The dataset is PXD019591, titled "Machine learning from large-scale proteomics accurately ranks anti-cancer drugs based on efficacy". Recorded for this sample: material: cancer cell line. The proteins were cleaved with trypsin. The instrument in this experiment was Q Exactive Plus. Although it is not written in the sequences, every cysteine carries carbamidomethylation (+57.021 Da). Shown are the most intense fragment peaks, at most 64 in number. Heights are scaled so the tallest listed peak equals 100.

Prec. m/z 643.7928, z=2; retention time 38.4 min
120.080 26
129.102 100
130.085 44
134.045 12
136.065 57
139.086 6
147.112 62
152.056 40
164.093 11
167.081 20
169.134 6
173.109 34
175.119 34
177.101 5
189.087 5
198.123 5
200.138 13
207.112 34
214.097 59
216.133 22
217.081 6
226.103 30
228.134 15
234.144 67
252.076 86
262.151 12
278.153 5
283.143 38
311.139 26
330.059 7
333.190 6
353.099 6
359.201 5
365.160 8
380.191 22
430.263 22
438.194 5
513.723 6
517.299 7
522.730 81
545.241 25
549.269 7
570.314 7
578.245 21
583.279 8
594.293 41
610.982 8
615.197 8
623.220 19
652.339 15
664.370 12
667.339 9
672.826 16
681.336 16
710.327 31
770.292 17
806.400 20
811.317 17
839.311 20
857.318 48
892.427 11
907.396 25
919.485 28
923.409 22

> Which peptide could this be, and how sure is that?
IEHY[+79.9663]FSPVSK
Probability: 0.99

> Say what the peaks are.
{"y1": 147.112, "y2": 234.144, "y4": 430.263, "y5": 517.299, "y6": 664.370, "y7": 907.396, "y8²⁺": 522.730, "b3": 380.191, "b4": 623.220, "b5": 770.292, "b6": 857.318, "y1-H2O": 129.102, "y1-NH3": 130.085, "y2-H2O": 216.133, "y8-H2O²⁺": 513.723, "y9-H2O²⁺": 578.245, "b6-H2O": 839.311, "int(HY[+79.9663]FS)": 615.197, "imm(F)": 120.080}

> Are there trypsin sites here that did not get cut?
Count: 0.

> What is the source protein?
Serine protease FAM111A (FAM111A, Q96PZ2), residues 21 to 30.

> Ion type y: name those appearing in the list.
y1, y2, y4, y5, y6, y7 and y8.

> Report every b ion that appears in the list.
b3, b4, b5 and b6.